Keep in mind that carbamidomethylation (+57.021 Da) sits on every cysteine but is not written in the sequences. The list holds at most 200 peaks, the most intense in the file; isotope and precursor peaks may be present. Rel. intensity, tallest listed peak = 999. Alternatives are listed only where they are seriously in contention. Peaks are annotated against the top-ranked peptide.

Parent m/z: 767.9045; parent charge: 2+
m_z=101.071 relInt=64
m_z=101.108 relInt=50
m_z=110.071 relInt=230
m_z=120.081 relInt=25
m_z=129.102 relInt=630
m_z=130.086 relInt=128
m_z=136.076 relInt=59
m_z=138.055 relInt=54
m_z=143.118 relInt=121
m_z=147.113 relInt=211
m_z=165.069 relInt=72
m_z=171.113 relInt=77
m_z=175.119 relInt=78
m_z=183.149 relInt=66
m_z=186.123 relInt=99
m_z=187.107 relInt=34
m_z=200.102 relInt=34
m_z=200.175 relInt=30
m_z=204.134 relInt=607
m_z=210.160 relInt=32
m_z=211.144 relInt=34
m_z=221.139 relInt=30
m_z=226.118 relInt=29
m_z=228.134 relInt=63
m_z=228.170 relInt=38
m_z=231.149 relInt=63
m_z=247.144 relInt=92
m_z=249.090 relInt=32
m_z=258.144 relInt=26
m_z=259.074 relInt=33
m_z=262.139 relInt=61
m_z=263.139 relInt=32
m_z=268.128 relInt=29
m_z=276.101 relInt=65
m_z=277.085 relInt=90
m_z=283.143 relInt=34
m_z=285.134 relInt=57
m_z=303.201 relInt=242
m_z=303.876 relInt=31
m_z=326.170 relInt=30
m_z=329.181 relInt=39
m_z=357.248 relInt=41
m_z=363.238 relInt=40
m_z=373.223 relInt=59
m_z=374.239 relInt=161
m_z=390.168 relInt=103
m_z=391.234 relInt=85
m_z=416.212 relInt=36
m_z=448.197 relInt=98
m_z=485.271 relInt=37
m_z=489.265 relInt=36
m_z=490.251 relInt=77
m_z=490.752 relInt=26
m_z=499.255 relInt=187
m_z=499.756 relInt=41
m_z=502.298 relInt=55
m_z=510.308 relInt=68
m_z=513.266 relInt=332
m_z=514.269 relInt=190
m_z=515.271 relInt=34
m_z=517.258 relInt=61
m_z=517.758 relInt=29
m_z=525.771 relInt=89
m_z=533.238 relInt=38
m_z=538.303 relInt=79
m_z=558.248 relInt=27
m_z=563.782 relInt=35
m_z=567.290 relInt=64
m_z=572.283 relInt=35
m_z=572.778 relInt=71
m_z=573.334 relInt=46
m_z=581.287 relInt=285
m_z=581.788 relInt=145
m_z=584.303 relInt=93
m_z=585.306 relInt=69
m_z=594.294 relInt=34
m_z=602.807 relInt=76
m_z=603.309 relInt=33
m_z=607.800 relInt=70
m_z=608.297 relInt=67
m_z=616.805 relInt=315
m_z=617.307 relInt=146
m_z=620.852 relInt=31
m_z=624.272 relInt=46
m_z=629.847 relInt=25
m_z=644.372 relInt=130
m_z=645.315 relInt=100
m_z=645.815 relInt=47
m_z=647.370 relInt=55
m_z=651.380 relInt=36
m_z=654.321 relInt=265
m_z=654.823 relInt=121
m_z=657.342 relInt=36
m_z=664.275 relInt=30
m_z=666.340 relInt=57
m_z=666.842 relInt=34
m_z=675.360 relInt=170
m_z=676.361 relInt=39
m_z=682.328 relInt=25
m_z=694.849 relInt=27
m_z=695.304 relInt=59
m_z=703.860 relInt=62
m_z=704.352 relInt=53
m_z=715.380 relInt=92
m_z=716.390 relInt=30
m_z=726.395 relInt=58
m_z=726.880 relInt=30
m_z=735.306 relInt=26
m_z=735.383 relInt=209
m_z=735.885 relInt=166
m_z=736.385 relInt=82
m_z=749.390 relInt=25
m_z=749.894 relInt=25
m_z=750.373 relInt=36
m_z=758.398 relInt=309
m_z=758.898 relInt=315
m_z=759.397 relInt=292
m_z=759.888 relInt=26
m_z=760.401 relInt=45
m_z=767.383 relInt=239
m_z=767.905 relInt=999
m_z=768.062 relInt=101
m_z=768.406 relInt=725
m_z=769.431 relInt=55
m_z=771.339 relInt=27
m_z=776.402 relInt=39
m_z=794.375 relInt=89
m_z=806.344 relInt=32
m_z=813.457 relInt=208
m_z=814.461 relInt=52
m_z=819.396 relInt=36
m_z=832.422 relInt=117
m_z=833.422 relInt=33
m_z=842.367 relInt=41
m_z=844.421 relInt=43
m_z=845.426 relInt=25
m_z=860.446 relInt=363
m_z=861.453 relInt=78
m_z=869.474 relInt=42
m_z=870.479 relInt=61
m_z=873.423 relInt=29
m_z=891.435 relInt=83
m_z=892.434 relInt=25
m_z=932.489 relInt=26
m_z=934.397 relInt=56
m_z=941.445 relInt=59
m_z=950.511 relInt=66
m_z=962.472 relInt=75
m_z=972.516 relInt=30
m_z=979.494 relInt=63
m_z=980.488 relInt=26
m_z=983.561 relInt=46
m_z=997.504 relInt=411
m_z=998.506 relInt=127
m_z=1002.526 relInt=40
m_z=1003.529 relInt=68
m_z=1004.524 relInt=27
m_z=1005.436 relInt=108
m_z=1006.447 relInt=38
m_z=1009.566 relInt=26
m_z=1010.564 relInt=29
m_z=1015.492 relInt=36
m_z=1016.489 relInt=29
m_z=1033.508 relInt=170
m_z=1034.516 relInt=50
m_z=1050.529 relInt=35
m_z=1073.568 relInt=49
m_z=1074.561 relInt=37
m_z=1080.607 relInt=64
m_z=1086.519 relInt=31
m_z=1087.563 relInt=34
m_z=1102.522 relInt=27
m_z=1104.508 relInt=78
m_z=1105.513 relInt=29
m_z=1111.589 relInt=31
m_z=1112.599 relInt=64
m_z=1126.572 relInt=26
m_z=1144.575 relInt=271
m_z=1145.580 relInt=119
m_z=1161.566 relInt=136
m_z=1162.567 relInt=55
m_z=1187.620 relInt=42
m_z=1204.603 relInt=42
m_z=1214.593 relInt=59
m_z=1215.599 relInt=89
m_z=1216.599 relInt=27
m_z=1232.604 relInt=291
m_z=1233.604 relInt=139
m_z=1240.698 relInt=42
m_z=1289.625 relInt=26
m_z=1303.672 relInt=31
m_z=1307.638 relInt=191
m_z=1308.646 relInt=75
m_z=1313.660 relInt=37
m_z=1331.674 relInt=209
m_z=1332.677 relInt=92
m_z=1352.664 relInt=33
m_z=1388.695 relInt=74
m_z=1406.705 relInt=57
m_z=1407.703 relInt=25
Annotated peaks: 767.905 [precursor 2+], 768.406 [precursor 2+ isotope], 129.102 [y1-H2O], 204.134 [y2], 997.504 [y10], 860.446 [y9], 616.805 [b11 2+], 758.898 [precursor-H2O 2+], 758.398 [b6-H2O], 759.397 [precursor-H2O 2+ isotope], 1232.604 [b11], 581.287 [b10 2+], 1144.575 [y11], 654.321 [y12 2+], 303.201 [y3], 110.071 [immonium H], 147.113 [y1], 1331.674 [b12], 1307.638 [y12], 499.255 [y10 2+], 675.360 [b5], 1033.508 [b9], 374.239 [y4], 617.307 [b11 2+ isotope], 581.788 [b10 2+ isotope], 1233.604 [b11 isotope], 1161.566 [b10], 644.372 [y7], 130.086 [y1-NH3], 998.506 [y10 isotope], 143.118 [int(AV-CO)], 654.823 [y12 2+ isotope], 1145.580 [y11 isotope], 645.315 [y12-H2O 2+], 186.123 [y2-H2O], 448.197 [int(YFH)], 1332.677 [b12 isotope], 391.234 [b3], 891.435 [b7], 538.303 [b4], 861.453 [y9 isotope], 490.251 [y10-H2O 2+], 171.113 [int(AV)], 962.472 [b8], 1308.646 [y12 isotope], 1388.695 [b13], 572.778 [b10-NH3 2+], 607.800 [b11-H2O 2+], 510.308 [a4], 608.297 [b11-H2O 2+ isotope], 101.071 [immonium Q], 228.134 [int(AVG)], 979.494 [y10-H2O], 703.860 [y13 2+], 517.258 [b9 2+], 373.223 [b3-H2O], 1214.593 [b11-H2O], 136.076 [immonium Y], 666.340 [b12 2+], 285.134 [int(FH)], 1406.705 [y13], 502.298 [y5], 1162.567 [b10 isotope], 1034.516 [b9 isotope], 101.108 [a1], 645.815 [y12-H2O 2+ isotope], 573.334 [y6], 1204.603 [a11], 499.756 [y10 2+ isotope], 363.238 [a3], 676.361 [b5 isotope], 776.402 [b6], 228.170 [b2], 1313.660 [b12-H2O], 485.271 [y5-NH3], 1015.492 [b9-H2O], 563.782 [y11-H2O 2+], 572.283 [b10-H2O 2+], 187.107 [y2-NH3], 200.102 [int(AQ)], 666.842 [b12 2+ isotope], 211.144 [b2-NH3], 263.139 [int(VY)], 210.160 [b2-H2O], 1303.672 [a12], 200.175 [a2], 517.758 [b9 2+ isotope], 1016.489 [b9-H2O isotope], 873.423 [b7-H2O], 694.849 [b13 2+], 1126.572 [y11-H2O], 1289.625 [y12-H2O], 490.752 [y10-H2O 2+ isotope], 120.081 [immonium F], 892.434 [b7 isotope], 1407.703 [y13 isotope]
Top candidate: KVYFHTDAAQAVGK (high, 99%)
Explained intensity: 67%
Protein's organism: Homo sapiens
Stretches of unproven order: none
Likely co-fragmented peptide: M[+15.9949]EIATKEPM[+15.9949]NPIK, charge 2, m/z 767.39; its peaks: 277.085 [b2], 357.248 [y3], 390.168 [b3], 715.380 [y6], 844.421 [y7], 972.516 [y8], 1073.568 [y9]

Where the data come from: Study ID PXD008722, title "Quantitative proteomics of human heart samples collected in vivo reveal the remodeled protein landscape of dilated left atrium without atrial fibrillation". Origin (species): Homo sapiens. The proteins were cleaved with trypsin. Instrument = Q Exactive; fragmentation = HCD.